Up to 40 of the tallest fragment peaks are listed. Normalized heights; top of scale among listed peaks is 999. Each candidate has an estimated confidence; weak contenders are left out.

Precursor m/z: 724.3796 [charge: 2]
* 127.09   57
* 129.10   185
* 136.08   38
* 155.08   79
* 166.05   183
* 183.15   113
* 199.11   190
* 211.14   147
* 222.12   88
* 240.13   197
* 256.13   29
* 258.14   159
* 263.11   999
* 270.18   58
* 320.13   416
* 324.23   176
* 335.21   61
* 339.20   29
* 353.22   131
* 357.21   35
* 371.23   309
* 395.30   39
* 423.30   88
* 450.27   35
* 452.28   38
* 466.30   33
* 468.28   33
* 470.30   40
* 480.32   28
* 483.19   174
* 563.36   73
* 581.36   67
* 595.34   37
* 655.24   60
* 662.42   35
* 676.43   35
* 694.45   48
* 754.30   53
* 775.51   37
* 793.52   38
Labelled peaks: 166.05 = y1 +M[Oxidation], 263.11 = y2 +P, 320.13 = y3 +G, 483.19 = y4 +Y, 655.24 = y6 +GD, 754.30 = y7 +V, 258.14 = b2 +EK, 371.23 = b3 +I, 468.28 = b4 +P, 581.36 = b5 +I, 694.45 = b6 +I, 793.52 = b7 +V, 199.11 = y2-CH4SO, 256.13 = y3-CH4SO, 240.13 = b2-H2O, 353.22 = b3-H2O, 450.27 = b4-H2O, 563.36 = b5-H2O, 676.43 = b6-H2O, 775.51 = b7-H2O, 127.09 = GP-CO internal, 155.08 = GP internal, 183.15 = IP-CO internal, 211.14 = IP internal, 270.18 = IVG internal, 324.23 = IPI internal, 423.30 = PIIV internal, 480.32 = PIIVG internal, 595.34 = PIIVGD internal, 136.08 = Imm-Y
Rank 1: EKIPIIVGDYGPM[Oxidation], confident, 99%
Error: +1.2 ppm | Explained intensity: 88% | Protein match: Sorting nexin-9 (SNX9, Q9Y5X1) | Protein positions: 230-242 | Organism: Homo sapiens | Measured neutral mass: 1446.745 Da

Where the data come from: Sampled organism(s): Homo sapiens. Peptides were fragmented with HCD.